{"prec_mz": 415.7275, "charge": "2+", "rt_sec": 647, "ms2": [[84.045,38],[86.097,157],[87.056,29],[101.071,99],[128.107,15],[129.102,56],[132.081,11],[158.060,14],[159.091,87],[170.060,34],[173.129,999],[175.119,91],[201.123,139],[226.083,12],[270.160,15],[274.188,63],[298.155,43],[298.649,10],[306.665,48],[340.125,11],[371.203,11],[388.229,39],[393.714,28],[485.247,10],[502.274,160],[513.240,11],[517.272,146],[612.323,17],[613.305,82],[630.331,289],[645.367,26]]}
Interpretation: SIQNNVR
Confidence: confident
Other contenders: none in contention
Modified residues: none
Calculated mass: 829.4406 Da
Explained intensity: 79%
Bonds covered: 5 of 6
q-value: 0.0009
Measured neutral mass: 829.440 Da
Fragment assignments: 175.12 [y(1)+], 274.19 [y(2)+], 388.23 [y(3)+], 502.27 [y(4)+], 630.33 [y(5)+], 201.12 [b(2)+], 371.20 [y(3)-NH3+], 485.25 [y(4)-NH3+], 613.31 [y(5)-NH3+], 173.13 [a(2)+], 84.05 [Imm-Q-NH3], 86.10 [Imm-L/I], 87.06 [Imm-N], 101.07 [Imm-Q]

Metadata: This one is from Homo sapiens. Sample conditions: material: depleted plasma; treatment: adalimumab; clinical group: axial spondyloarthritis, non-responder. Protein cleavage by trypsin. Which instrument? Q Exactive HF.